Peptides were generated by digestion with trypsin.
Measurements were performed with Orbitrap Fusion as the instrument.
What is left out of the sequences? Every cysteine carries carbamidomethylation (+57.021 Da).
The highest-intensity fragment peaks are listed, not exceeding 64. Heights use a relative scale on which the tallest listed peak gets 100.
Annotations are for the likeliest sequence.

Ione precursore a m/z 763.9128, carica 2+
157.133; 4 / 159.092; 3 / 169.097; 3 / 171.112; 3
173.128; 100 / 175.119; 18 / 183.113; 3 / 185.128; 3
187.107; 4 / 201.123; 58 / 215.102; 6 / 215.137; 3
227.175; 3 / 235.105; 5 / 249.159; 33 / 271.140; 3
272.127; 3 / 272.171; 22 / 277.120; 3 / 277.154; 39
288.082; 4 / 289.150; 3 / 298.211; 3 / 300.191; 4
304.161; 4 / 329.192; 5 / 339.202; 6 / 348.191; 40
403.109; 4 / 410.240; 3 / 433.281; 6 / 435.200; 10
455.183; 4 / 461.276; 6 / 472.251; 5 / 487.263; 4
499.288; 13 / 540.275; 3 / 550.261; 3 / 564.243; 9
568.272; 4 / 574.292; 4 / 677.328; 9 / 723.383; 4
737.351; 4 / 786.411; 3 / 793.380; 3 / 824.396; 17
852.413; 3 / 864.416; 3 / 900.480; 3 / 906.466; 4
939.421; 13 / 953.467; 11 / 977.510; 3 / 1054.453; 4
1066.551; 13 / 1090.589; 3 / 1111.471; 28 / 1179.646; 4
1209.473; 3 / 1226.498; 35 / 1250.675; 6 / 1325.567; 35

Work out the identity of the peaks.
b3 at 348.191, b2 at 277.154, a2 at 249.159, y10 at 1066.551, y5 at 499.288, y9 at 953.467, internal PLQ at 339.202, b4 at 461.276, y12 at 1250.675, a4 at 433.281, y11 at 1179.646, y7 at 723.383, y3-H2O at 271.140, internal AIL at 298.211, y3 at 289.150, y8 at 852.413, y3-NH3 at 272.127, internal PLQA at 410.240

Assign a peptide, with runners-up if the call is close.
- LYAILTESHPLQAA: 0.99
Probable second peptide in the scan: TVVDGDDFLEMER, 2+, precursor 763.34. Ions: y1 at 175.119, b2 at 201.123, b3 at 300.191, y2 at 304.161, y3 at 435.200, y4 at 564.243, y5 at 677.328, y6 at 824.396, y7 at 939.421, y8 at 1054.453, y9 at 1111.471, y10 at 1226.498, y11 at 1325.567